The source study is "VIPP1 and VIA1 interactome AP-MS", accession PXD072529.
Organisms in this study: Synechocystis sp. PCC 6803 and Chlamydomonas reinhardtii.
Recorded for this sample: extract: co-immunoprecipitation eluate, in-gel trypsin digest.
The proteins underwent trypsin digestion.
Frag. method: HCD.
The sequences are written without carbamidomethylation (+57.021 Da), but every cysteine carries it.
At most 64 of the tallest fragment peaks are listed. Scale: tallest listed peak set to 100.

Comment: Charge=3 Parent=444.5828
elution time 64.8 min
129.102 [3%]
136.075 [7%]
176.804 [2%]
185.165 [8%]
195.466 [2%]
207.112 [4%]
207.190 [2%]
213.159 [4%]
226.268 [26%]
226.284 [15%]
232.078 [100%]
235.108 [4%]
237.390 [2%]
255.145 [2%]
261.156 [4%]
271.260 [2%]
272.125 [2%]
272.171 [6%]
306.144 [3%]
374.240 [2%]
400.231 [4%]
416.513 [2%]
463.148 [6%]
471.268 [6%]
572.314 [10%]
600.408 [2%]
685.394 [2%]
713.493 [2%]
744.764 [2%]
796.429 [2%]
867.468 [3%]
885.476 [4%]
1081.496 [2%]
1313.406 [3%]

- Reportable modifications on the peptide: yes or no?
  No.

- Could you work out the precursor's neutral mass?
  Using (m/z − 1.00728) × 3, the mass is 1330.727 Da.

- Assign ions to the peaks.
  * 272.171 = y2
* 400.231 = y3
* 471.268 = y4
* 572.314 = y5
* 685.394 = y6
* 885.476 = y8
* 213.159 = b2
* 255.145 = y2-NH3
* 796.429 = y7-H2O
* 867.468 = y8-H2O
* 185.165 = a2
* 272.125 = int. AAE
* 306.144 = int. YAA
* 136.075 = Y immonium

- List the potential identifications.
  VIYAAELTAQPR
Match confidence: near certain, 99%